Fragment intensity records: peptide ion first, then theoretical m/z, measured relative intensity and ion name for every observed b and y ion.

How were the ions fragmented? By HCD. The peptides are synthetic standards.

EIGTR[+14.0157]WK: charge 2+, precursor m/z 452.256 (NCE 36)
```
147.113  60 (y1+)
243.134  20 (b2+)
302.682  30 (y4++)
331.193  130 (y5++)
333.192  80 (y2+)
387.735  40 (y6++)
503.309  60 (y3+)
571.320  20 (b5+)
604.357  80 (y4+)
661.378  1000 (y5+)
757.399  40 (b6+)
774.462  40 (y6+)
```

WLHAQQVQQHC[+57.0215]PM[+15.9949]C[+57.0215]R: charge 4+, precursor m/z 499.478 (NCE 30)
```
175.119  161 (y1+)
254.637  62 (b4++)
318.666  86 (b5++)
335.150  86 (y2+)
370.138  99 (y5++)
382.696  49 (b6++)
437.230  161 (b3+)
438.667  333 (y6++)
502.697  74 (y7++)
508.267  74 (b4+)
565.914  247 (y13+++)
566.726  383 (y8++)
579.238  1000 (y4+)
603.608  321 (y14+++)
616.260  753 (y9++)
636.325  469 (b5+)
739.268  568 (y5+)
764.384  444 (b6+)
779.837  333 (y12++)
876.327  235 (y6+)
```

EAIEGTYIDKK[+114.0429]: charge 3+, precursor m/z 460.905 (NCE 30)
```
131.081  80 (y1++)
201.087  260 (b2+)
261.156  290 (y1+)
309.184  30 (y4++)
314.171  60 (b3+)
389.251  280 (y2+)
390.716  120 (y5++)
441.240  80 (y6++)
469.751  30 (y7++)
504.278  1000 (y3+)
590.814  20 (y9++)
601.283  30 (b6+)
617.362  860 (y4+)
626.333  20 (y10++)
780.425  390 (y5+)
881.473  100 (y6+)
938.494  140 (y7+)
1067.537  50 (y8+)
```

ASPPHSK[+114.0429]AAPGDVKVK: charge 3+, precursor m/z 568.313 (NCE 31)
```
147.113  30 (y1+)
159.076  220 (b2+)
246.181  40 (y2+)
371.727  460 (y7++)
374.276  30 (y3+)
407.245  30 (y8++)
445.728  40 (b8++)
473.345  70 (y4+)
481.246  30 (b9++)
588.372  20 (y5+)
607.349  20 (y11++)
645.393  90 (y6+)
675.878  130 (y12++)
724.404  250 (y13++)
742.446  630 (y7+)
772.931  1000 (y14++)
813.483  40 (y8+)
816.447  60 (y15++)
884.520  30 (y9+)
890.448  20 (b8+)
961.485  50 (b9+)
```

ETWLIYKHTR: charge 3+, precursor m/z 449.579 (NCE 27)
```
175.119  40 (y1+)
207.116  50 (y3++)
231.098  40 (b2+)
271.164  70 (y4++)
276.167  90 (y2+)
352.696  580 (y5++)
409.238  950 (y6++)
413.226  380 (y3+)
465.780  1000 (y7++)
541.320  250 (y4+)
558.819  560 (y8++)
609.343  110 (y9++)
704.384  370 (y5+)
817.468  160 (y6+)
930.552  40 (y7+)
```

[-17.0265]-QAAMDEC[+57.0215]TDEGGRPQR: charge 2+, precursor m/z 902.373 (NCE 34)
```
175.119  212 (y1+)
254.114  30 (b3+)
385.154  91 (b4+)
457.726  30 (y8++)
500.181  192 (b5+)
508.249  61 (y9++)
588.265  242 (y10++)
629.224  91 (b6+)
652.786  1000 (y11++)
670.374  91 (y6+)
710.299  61 (y12++)
775.820  30 (y13++)
799.417  121 (y7+)
811.338  40 (y14++)
1404.516  111 (b13+)
1629.627  40 (b15+)
```

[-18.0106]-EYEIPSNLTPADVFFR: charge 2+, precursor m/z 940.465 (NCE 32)
```
175.119  80 (y1+)
275.103  260 (b2+)
322.187  50 (y2+)
404.145  410 (b3+)
469.256  110 (y3+)
517.229  40 (b4+)
568.324  260 (y4+)
682.354  170 (y12++)
683.351  70 (y5+)
738.896  20 (y13++)
754.388  20 (y6+)
851.441  1000 (y7+)
928.441  50 (b8+)
952.489  460 (y8+)
1065.573  120 (y9+)
1179.616  100 (y10+)
1266.648  100 (y11+)
1363.700  700 (y12+)
```